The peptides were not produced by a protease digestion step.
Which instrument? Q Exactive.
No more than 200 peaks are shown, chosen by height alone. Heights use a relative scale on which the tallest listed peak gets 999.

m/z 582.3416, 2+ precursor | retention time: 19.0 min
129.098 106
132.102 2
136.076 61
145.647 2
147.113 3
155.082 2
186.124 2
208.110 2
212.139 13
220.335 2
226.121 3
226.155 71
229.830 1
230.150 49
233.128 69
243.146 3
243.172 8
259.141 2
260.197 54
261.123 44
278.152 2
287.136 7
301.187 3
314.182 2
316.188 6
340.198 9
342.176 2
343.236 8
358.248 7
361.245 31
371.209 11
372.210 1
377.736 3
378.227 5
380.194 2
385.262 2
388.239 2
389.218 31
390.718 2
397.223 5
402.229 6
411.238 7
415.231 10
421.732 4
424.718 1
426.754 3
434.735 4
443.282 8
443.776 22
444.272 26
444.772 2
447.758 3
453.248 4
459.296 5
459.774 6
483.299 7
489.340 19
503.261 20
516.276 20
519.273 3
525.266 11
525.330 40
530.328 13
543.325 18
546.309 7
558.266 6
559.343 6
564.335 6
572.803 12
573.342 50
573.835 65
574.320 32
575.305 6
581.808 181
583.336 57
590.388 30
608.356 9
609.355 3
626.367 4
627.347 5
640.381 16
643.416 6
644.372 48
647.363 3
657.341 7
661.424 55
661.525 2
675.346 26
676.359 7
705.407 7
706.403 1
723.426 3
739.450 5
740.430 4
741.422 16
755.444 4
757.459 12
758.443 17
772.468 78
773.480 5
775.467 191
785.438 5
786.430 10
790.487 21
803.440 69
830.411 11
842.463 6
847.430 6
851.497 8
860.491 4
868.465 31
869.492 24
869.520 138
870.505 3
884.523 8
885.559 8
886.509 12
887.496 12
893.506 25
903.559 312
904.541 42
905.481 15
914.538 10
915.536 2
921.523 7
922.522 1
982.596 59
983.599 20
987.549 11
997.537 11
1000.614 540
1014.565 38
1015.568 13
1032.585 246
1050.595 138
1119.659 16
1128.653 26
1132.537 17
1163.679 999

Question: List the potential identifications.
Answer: YPKNATKTKL
Confidence: secure
Close rivals: -

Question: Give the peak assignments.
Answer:
- y1, 132.102
- y2, 260.197
- y3, 361.245
- y4, 489.340
- y5, 590.388
- y6, 661.424
- y7, 775.467
- y7++, 388.239
- y8, 903.559
- y9, 1000.614
- b2, 261.123
- b3, 389.218
- b4, 503.261
- b6, 675.346
- b7, 803.440
- b9, 1032.585
- y2-NH3, 243.172
- y3-H2O, 343.236
- y6-H2O, 643.416
- y7-H2O, 757.459
- y7-NH3, 758.443
- y8-H2O, 885.559
- y8-H2O++, 443.282
- y8-NH3++, 443.776
- y9-H2O, 982.596
- b3-H2O, 371.209
- b6-H2O, 657.341
- b7-H2O, 785.438
- b9-H2O, 1014.565
- a2, 233.128
- prec-H2O++, 573.342
- prec-NH3++, 573.835
- prec, 1163.679
- int TK-H2O, 212.139
- int PK, 226.155
- int TK, 230.150
- int KN, 243.146
- int NAT, 287.136
- int ATK, 301.187
- int KNA, 314.182
- int PKN, 340.198
- int KTK, 358.248
- int PKNA, 411.238
- int KNAT, 415.231
- int TKTK, 459.296
- int PKNATK, 640.381
- immonium Y, 136.076
- b3-H2O iso1, 372.210
- y9-H2O iso1, 983.599
- b9-H2O iso1, 1015.568

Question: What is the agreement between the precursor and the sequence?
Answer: The error is -2.0 ppm relative to the theoretical m/z of 582.3428.

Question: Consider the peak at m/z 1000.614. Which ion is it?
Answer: The ion y9 gives the peak at m/z 1000.614; it corresponds to the last 9 residues (PKNATKTKL), charge 1+.

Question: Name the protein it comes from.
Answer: SWI/SNF-related matrix-associated actin-dependent regulator of chromatin subfamily A containing DEAD/H box 1 (SMARCAD1, Q9H4L7), residues 319 to 328.